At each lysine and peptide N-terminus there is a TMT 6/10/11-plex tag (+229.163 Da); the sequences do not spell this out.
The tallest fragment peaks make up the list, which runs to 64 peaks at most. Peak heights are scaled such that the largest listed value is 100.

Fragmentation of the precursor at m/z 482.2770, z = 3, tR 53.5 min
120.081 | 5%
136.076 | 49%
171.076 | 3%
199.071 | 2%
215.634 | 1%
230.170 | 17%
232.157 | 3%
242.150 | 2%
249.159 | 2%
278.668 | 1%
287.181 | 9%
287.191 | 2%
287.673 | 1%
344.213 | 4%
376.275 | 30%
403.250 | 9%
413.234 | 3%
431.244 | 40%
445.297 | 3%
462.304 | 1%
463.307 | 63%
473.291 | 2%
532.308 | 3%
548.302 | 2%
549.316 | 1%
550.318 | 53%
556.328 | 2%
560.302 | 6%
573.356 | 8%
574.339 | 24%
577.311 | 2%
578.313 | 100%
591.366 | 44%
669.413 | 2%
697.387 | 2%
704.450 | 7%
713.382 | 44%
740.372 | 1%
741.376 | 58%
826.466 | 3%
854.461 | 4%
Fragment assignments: 376.28: y1 +K; 463.31: y2 +S; 232.16: y2^2+; 591.37: y3 +Q; 704.45: y4 +I; 287.19: b1 +G; 344.21: b2 +G; 431.24: b3 +S; 578.31: b4 +F; 741.38: b5 +Y; 854.46: b6 +I; 445.30: y2-18; 573.36: y3-18; 574.34: y3-17; 287.18: y3-18^2+; 287.67: y3-17^2+; 413.23: b3-18; 560.30: b4-18; 403.25: a3; 550.32: a4; 713.38: a5; 826.47: a6; 242.15: internal IQ; 120.08: F immonium; 136.08: Y immonium; 230.17: whole tag
Peptide candidates:
  GGSFYIQSK (near certain)
Modified residues: only the fixed ones; Elemental formula: C61[13C]8H107N13[15N]2O18; Precursor mass error: -2.5 ppm; Intensity explained: 96%; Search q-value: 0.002; Stretches of unproven order: none

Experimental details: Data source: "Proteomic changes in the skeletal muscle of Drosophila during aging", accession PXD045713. organism=Drosophila melanogaster. Sample conditions: run type: fraction series; strain: w1118; material: thorax (skeletal muscle), male; mixed conditions: age 1 week and 8 weeks; fraction: 2. The protein sample was treated with trypsin for digestion. Mass spectrometer Orbitrap Fusion, fragmentation HCD.